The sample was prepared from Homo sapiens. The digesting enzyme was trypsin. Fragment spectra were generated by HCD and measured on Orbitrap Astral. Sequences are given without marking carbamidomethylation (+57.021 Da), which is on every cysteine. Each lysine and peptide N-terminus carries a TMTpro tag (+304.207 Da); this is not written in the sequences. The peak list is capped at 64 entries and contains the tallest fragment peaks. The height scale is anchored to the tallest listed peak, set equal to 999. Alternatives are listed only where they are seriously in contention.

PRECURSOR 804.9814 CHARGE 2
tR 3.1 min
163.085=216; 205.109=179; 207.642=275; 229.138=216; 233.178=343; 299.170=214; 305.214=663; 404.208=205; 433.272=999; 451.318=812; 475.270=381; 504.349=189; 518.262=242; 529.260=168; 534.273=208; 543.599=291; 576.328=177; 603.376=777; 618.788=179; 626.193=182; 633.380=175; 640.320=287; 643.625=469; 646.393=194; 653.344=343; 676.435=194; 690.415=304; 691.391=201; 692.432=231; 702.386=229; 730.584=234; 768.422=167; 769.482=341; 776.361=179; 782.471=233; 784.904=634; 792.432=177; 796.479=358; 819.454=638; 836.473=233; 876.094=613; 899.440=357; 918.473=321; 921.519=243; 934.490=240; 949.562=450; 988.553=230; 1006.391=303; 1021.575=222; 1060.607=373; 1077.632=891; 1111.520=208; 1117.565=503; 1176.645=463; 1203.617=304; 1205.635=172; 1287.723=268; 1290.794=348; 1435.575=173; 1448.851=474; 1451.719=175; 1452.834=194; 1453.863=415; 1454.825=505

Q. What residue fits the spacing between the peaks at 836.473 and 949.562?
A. The observed gap, 113.089, agrees with the residue mass of leucine or isoleucine (L/I), 113.084.

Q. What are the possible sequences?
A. QVAGLQQEK
Certainty: 99%
Also possible: none in contention

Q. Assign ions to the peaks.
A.
mz,ion
451.318,y1
836.473,y4
949.562,y5
433.272,b1
603.376,b3
690.415,y3-H2O
691.391,y3-NH3
819.454,y4-NH3
504.349,a2
299.170,int GLQ
305.214,tag ion

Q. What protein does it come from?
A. FYVE and coiled-coil domain-containing protein 1 (FYCO1, Q9BQS8), residues 950 to 958.

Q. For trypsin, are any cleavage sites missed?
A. Zero missed sites.